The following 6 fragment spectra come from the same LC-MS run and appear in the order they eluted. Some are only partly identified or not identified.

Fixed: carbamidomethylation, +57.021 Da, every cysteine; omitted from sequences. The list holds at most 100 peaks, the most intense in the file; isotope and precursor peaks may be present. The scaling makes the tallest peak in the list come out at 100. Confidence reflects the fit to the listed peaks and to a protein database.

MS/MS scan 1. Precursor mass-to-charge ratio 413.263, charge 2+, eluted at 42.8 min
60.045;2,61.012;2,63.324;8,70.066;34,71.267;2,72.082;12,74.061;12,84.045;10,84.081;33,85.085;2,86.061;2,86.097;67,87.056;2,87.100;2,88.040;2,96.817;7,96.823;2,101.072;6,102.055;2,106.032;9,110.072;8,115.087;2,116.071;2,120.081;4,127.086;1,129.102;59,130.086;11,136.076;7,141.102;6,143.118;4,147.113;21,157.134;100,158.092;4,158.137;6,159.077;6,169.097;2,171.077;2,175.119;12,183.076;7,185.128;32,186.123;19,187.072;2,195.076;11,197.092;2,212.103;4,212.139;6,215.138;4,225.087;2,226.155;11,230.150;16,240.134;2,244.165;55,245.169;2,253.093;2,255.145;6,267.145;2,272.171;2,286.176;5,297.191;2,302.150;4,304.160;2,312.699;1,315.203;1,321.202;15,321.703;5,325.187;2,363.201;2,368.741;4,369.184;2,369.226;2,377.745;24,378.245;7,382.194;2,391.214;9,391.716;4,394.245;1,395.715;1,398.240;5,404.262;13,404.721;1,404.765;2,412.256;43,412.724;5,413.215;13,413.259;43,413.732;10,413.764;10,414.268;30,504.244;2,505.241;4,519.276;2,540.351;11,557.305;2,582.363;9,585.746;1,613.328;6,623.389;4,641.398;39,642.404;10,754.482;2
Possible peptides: {"ALTKPAPK": "secure, 98%"}
Fragment assignments: 70.066 = immonium P, 74.061 = immonium T, 84.081 = immonium K-NH3, 85.085 = immonium K-NH3 iso1, 86.097 = immonium L/I, 87.100 = immonium L/I iso1, 129.102 = y_1-H2O, 130.086 = y_1-NH3, 141.102 = internal PA-CO, 147.113 = y_1, 157.134 = a_2, 158.137 = a_2 iso1, 169.097 = internal PA, 185.128 = b_2, 212.139 = internal TK-H2O, 215.138 = internal LT, 226.155 = y_2-H2O, 230.150 = internal TK, 244.165 = y_2, 245.169 = y_2 iso1, 286.176 = b_3, 297.191 = y_3-H2O, 315.203 = y_3, 321.202 = y_6++, 321.703 = y_6++ iso1, 368.741 = y_7-H2O++, 377.745 = y_7++, 378.245 = y_7++ iso1, 394.245 = y_4-H2O, 398.240 = internal TKPA, 404.262 = p-H2O++, 404.765 = p-H2O++ iso1, 540.351 = y_5, 582.363 = b_6, 623.389 = y_6-H2O, 641.398 = y_6, 642.404 = y_6 iso1, 754.482 = y_7

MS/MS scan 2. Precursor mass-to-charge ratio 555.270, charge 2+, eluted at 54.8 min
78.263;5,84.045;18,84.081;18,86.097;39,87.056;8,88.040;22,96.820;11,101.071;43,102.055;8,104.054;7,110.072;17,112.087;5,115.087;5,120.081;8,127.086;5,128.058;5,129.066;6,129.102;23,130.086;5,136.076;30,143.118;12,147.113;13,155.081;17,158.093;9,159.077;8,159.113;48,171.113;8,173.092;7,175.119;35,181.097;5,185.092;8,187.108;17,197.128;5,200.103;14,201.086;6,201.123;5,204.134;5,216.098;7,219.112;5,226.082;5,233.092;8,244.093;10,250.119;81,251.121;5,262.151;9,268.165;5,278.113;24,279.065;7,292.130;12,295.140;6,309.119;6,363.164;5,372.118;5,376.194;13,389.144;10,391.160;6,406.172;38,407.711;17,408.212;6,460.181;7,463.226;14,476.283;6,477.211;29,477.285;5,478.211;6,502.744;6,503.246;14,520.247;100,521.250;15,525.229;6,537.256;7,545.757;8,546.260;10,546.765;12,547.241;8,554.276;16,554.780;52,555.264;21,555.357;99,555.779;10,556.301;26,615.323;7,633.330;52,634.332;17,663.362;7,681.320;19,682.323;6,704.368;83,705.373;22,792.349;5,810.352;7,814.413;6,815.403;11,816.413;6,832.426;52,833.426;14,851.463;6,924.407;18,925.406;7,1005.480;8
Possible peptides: {"NYQAIGSGSGR": "secure, 99%"}
Fragment assignments: 84.045 = immonium Q-NH3, 86.097 = immonium L/I, 87.056 = a_1, 101.071 = immonium Q, 112.087 = immonium R-NH3, 136.076 = immonium Y, 143.118 = internal IG-CO, 158.093 = y_1-NH3, 171.113 = internal IG, 175.119 = y_1, 200.103 = internal QA, 250.119 = a_2, 251.121 = a_2 iso1, 278.113 = b_2, 292.130 = internal YQ, 363.164 = internal YQA, 376.194 = y_4, 389.144 = b_3-NH3, 406.172 = b_3, 407.711 = y_9-H2O++, 408.212 = y_9-H2O++ iso1, 460.181 = b_4-NH3, 463.226 = y_5, 477.211 = b_4, 478.211 = b_4 iso1, 520.247 = y_6, 521.250 = y_6 iso1, 546.260 = p-H2O++, 546.765 = p-H2O++ iso1, 615.323 = y_7-H2O, 633.330 = y_7, 634.332 = y_7 iso1, 704.368 = y_8, 705.373 = y_8 iso1, 814.413 = y_9-H2O, 815.403 = y_9-NH3, 816.413 = y_9-NH3 iso1, 832.426 = y_9, 833.426 = y_9 iso1

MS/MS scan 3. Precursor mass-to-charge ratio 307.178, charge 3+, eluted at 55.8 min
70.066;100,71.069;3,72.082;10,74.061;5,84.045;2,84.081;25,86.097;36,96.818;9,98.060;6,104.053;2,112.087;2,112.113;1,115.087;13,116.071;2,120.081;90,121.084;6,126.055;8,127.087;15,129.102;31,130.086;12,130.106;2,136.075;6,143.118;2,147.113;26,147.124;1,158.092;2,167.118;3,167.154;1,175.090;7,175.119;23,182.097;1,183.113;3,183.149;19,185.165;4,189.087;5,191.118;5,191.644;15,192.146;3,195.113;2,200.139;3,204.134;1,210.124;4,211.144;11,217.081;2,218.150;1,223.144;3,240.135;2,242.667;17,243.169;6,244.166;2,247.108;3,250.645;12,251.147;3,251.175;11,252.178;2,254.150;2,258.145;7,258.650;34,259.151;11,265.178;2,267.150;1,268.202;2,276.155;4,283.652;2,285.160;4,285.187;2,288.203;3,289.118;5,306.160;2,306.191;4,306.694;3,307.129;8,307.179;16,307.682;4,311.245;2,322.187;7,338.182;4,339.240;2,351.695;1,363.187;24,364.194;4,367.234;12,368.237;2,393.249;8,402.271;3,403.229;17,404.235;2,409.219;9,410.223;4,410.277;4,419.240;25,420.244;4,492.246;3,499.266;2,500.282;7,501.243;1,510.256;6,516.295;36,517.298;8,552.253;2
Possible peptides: {"AKPLFSEK": "probable, 95%"}
Fragment assignments: 70.066 = immonium P, 71.069 = immonium P iso1, 74.061 = y_1++, 84.045 = immonium E-H2O, 84.081 = immonium K-NH3, 86.097 = immonium L/I, 120.081 = immonium F, 121.084 = immonium F iso1, 129.102 = y_1-H2O, 130.086 = y_1-NH3, 130.106 = y_1-H2O iso1, 147.113 = y_1, 182.097 = y_3++, 183.113 = b_2-NH3, 183.149 = internal PL-CO, 189.087 = internal SE-CO, 200.139 = b_2, 211.144 = internal PL, 217.081 = internal SE, 258.145 = y_2-H2O, 276.155 = y_2, 307.179 = p+++, 339.240 = internal KPL, 351.695 = y_6-H2O++, 363.187 = y_3, 364.194 = y_3 iso1, 393.249 = b_4-NH3, 410.277 = b_4, 492.246 = y_4-H2O, 510.256 = y_4

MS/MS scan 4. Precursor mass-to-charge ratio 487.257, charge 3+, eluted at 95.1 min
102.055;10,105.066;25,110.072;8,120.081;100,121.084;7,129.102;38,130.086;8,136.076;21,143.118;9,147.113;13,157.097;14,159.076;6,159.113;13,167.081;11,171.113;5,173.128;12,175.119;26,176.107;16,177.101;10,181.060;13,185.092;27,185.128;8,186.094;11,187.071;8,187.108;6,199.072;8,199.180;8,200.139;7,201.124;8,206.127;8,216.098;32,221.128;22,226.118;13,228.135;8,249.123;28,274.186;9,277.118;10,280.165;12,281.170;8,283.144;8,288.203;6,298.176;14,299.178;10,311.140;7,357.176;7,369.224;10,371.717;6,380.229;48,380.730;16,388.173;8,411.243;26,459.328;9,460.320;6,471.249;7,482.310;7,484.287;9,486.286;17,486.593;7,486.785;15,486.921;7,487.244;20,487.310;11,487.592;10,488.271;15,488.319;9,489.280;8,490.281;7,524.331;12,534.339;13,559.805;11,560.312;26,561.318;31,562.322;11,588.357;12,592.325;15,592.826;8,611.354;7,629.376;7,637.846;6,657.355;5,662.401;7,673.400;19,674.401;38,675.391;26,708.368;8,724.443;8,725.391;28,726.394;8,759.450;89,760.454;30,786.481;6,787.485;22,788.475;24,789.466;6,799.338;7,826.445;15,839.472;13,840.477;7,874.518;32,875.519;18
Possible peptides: {"FETDKN(deam)SLLHVR": "secure, 98%"}
Fragment assignments: 102.055 = immonium E, 110.072 = immonium H, 120.081 = immonium F, 121.084 = immonium F iso1, 175.119 = y_1, 206.127 = y_3++, 249.123 = a_2, 274.186 = y_2, 277.118 = b_2, 411.243 = y_3, 484.287 = y_8++, 524.331 = y_4, 592.325 = y_10++, 592.826 = y_10++ iso1, 724.443 = y_6, 839.472 = y_7, 840.477 = y_7 iso1

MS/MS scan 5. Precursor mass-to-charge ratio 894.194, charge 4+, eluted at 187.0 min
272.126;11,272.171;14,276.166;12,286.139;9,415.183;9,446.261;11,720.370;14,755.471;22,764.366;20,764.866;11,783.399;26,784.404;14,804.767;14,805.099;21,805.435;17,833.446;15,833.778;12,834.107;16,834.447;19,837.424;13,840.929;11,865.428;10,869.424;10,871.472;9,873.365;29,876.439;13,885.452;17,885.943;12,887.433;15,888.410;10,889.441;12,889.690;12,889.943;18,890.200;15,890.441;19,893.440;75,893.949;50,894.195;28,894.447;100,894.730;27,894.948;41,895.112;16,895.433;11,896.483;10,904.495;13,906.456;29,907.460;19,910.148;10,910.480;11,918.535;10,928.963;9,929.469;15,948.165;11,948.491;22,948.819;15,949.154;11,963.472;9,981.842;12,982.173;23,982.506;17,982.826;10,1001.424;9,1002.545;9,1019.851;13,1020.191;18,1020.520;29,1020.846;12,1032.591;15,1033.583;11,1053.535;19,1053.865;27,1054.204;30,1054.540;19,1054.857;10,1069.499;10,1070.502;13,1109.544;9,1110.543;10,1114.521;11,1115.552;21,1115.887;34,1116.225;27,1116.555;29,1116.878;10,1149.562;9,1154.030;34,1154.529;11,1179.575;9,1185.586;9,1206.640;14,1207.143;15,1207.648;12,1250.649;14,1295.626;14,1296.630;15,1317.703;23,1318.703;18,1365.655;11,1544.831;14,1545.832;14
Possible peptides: {"VEGETN(deam)TDDLSPATHATTRPDIPLHALAMLETR": "outside chance, 35%", "anything else": "favoured, 65%"}
Fragment assignments: 276.166 = y_2, 286.139 = b_3, 415.183 = b_4, 720.370 = y_6, 804.767 = y_22+++, 805.099 = y_22+++ iso1, 805.435 = y_22+++ iso2, 833.446 = y_7, 869.424 = y_32++++, 871.472 = y_24+++, 889.690 = p-H2O++++, 889.943 = p-NH3++++, 890.200 = p-NH3++++ iso1, 894.195 = p++++, 894.447 = p++++ iso1, 904.495 = y_8, 948.165 = y_26+++, 981.842 = y_27+++, 982.173 = y_27+++ iso1, 982.506 = y_27+++ iso2, 1206.640 = y_22++, 1207.143 = y_22++ iso1, 1207.648 = y_22++ iso2

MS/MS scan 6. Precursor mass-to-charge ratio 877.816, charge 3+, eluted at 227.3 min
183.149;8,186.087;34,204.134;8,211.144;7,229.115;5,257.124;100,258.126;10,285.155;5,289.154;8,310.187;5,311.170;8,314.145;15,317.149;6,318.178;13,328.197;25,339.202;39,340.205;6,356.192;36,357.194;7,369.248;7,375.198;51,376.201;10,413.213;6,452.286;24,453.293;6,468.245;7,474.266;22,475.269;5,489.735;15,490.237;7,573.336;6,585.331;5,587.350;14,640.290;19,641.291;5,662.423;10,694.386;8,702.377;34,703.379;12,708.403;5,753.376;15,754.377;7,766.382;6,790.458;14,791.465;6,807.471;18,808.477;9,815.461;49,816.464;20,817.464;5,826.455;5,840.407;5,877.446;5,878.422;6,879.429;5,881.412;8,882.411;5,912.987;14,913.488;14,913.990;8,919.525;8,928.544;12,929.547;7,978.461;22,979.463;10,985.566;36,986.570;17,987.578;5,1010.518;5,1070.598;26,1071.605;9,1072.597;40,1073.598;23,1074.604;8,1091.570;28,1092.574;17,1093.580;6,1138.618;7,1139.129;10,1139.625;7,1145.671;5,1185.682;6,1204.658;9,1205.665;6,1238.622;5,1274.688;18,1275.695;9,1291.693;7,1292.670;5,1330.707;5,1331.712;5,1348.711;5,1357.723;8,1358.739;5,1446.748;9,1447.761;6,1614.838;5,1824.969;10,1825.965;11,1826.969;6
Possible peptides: none found

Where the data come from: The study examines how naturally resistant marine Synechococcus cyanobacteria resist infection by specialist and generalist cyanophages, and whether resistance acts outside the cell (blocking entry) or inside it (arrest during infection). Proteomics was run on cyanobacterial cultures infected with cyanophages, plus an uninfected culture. The sample: organism: Synechococcus; treatment: uninfected. The peptides come from proteins digested with trypsin. Which instrument and fragmentation? Q Exactive and HCD.